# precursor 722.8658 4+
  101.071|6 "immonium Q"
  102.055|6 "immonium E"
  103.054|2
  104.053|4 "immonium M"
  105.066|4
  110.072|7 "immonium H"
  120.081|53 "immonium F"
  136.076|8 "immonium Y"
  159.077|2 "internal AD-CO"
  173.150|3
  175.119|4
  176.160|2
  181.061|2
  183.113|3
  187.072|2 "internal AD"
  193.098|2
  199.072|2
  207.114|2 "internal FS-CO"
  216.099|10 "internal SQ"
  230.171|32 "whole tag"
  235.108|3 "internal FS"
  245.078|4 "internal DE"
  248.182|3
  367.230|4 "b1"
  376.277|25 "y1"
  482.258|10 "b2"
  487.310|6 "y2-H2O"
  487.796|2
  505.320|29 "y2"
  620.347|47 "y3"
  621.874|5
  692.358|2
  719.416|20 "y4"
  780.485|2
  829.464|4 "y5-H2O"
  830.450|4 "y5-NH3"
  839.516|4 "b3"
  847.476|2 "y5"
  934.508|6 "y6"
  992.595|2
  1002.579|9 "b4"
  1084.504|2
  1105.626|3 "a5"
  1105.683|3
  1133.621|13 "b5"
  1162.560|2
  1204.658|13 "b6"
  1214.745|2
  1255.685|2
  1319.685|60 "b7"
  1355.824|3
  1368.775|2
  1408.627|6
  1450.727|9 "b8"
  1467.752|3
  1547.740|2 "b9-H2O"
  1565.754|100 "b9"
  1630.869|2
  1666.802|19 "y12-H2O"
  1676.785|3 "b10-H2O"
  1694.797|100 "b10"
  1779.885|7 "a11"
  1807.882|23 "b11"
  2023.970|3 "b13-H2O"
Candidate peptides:
* (+229.16)-HDK(+229.16)YMADMDELFSQVDEK(+229.16) (99%)
PTMs: a TMT 6/10/11-plex tag on the N-terminus, a TMT 6/10/11-plex tag on K3 and a TMT 6/10/11-plex tag on K18
Formula: C118[13C]12H201N26[15N]3O40S2
Precursor mass error: +0.0 ppm
Cleavages seen: 17 of 17
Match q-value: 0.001
Measured neutral mass: 2887.434 Da
Residues the ladder does not order: none

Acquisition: The sample was prepared from Homo sapiens. Human iPSC-derived alveolar epithelial type 2 cells (iAEC2s) engineered with a doxycycline-inducible oncogenic KRAS G12D cassette were used to model the earliest events of lung adenocarcinoma initiation. Dox-exposed and vehicle-exposed cells were compared by TMT-labelled deep proteomics and phosphoproteomics; all eight samples were pooled in one TMT set, so every run holds both conditions. The sample: strain: iPSC line with NKX2-1 GFP and SFTPC tdTomato reporters; material: iPSC-derived alveolar epithelial type 2 cells; genotype: doxycycline-inducible KRAS G12D in AAVS1; extract: whole proteome; tmt mix: doxycycline vs vehicle. Proteolytic enzyme: trypsin. Instrument of acquisition: Q Exactive HF-X. The software merged each recognised isotope cluster into one peak at charge 1.